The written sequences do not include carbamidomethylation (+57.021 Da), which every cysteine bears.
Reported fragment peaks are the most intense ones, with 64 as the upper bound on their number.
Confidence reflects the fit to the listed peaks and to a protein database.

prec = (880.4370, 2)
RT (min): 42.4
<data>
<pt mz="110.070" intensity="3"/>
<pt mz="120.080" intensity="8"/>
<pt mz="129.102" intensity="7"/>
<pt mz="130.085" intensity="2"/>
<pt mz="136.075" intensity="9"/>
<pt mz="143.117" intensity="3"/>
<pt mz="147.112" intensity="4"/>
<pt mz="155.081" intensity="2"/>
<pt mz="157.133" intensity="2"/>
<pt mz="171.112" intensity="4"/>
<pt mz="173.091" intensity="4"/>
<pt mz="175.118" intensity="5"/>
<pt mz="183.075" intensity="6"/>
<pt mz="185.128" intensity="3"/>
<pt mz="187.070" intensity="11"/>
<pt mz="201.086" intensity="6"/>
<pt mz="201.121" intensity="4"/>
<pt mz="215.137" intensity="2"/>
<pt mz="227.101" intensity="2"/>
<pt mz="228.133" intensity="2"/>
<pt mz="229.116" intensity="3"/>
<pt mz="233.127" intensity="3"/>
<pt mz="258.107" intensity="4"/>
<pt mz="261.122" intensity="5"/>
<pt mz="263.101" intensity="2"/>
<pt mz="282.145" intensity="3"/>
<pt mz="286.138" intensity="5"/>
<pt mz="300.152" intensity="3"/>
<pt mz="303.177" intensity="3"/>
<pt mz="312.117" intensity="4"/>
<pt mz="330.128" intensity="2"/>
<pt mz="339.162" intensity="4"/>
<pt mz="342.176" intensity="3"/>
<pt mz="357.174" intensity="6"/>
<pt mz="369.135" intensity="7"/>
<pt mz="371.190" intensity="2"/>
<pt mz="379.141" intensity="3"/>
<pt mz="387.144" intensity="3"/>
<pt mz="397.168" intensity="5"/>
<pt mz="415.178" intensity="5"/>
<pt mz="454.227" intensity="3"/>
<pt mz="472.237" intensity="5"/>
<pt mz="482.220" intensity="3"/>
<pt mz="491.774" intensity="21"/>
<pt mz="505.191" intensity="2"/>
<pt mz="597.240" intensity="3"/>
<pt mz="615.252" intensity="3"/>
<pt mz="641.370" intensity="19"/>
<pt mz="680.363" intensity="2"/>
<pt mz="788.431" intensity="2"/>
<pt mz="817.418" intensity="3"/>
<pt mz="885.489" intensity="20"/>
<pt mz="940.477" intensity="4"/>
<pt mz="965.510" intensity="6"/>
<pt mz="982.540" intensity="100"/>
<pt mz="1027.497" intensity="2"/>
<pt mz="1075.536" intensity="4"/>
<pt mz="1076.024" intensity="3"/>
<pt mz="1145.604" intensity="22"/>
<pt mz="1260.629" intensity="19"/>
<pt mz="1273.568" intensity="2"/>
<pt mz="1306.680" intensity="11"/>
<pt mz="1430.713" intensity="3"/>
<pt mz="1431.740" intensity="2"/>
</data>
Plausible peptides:
#1 EAEGLDYPPFPGALGAR, confident, 99%
PTMs: none; Explained intensity: 78%; Cleavages seen: 12 of 16; Measured neutral mass: 1758.859 Da
Identified fragments:
F immonium: 120.080
Y immonium: 136.075
GL-CO internal: 143.117
PG internal: 155.081
AL-CO internal: 157.133
GL internal: 171.112
a2: 173.091
y1: 175.118
b2-H2O: 183.075
AL internal: 185.128
EG internal: 187.070
b2: 201.086
LD-CO internal: 201.121
LD internal: 229.116
YP-CO internal: 233.127
AEG internal: 258.107
YP internal: 261.122
EGL-H2O internal: 282.145
GLD internal: 286.138
EGL internal: 300.152
y3: 303.177
b3-H2O: 312.117
b3: 330.128
b4-H2O: 369.135
AEGL internal: 371.190
b4: 387.144
EGLD internal: 415.178
b5-H2O: 482.220
y10++: 491.774
y7: 641.370
y8: 788.431
y9: 885.489
y10-NH3: 965.510
y10: 982.540
y11: 1145.604
y12: 1260.629
b12: 1273.568

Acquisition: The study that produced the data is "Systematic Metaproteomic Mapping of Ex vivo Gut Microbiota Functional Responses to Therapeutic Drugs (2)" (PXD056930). The study tests how 312 therapeutic compounds affect the metaproteomes of six ex vivo cultured human gut microbiota, looking at functional redundancy and antimicrobial resistance proteins. This deposit holds two label-free runs from the drug-screen plates. Ex vivo fecal microbiota cultured with drugs; proteins trypsin-digested; label-free nanoLC-MS/MS on C18 tip column, 1 h gradient, Orbitrap Exploris 480, DDA top-15 HCD. The sample: organism: human gut metagenome; material: feces (ex vivo cultured gut microbiota). Protease: trypsin. Acquired on Orbitrap Exploris 480 with HCD.